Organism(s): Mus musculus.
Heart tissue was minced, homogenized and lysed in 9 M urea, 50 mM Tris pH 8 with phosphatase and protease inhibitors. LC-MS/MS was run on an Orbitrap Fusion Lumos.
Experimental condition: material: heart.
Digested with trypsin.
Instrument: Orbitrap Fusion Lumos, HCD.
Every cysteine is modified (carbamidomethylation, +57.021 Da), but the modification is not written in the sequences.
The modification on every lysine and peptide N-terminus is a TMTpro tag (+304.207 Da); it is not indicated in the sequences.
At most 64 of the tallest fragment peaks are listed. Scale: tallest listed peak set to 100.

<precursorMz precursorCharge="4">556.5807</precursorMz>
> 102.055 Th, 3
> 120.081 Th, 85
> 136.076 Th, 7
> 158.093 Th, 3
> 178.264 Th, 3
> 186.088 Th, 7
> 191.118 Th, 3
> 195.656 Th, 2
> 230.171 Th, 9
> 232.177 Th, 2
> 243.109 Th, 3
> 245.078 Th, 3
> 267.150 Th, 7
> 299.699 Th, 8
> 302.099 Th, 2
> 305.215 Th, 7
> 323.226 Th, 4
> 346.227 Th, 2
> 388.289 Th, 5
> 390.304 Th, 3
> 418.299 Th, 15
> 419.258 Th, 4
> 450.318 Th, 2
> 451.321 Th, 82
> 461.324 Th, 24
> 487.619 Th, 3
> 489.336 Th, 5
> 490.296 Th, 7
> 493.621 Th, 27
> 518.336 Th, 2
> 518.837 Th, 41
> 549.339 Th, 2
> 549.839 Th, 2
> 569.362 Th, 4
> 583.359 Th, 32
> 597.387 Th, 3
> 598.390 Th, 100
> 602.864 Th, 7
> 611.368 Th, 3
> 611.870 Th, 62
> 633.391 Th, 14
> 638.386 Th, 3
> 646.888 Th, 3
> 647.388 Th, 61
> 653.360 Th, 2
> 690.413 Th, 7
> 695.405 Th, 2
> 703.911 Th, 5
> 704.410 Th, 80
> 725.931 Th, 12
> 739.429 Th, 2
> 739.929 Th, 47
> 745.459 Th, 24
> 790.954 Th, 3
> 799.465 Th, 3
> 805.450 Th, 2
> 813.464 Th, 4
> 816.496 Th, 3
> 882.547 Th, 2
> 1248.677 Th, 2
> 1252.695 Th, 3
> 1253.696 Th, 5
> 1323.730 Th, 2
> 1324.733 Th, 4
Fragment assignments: y1 451.321, y2 598.390, y2 2+ 299.699, y3 745.459, y4 816.496, b1 418.299, b2 489.336, b3 2+ 461.324, b4 2+ 518.837, b5 2+ 583.359, b6 2+ 611.870, b7 2+ 647.388, b8 2+ 704.410, b9 2+ 739.929, b10 2+ 813.464, y4-NH3 799.465, b6-H2O 2+ 602.864, b7-H2O 2+ 638.386, b8-H2O 2+ 695.405, a1 390.304, AN-CO internal 158.093, AN internal 186.088, GAN internal 243.109, DE internal 245.078, DEG internal 302.099, imm E 102.055, imm F 120.081, whole tag 305.215
Peptide call: IAKDEGANAFFK
Posterior probability: 0.99
Precursor error: +2.5 ppm
Species: Mus musculus
Residues the ladder does not order: none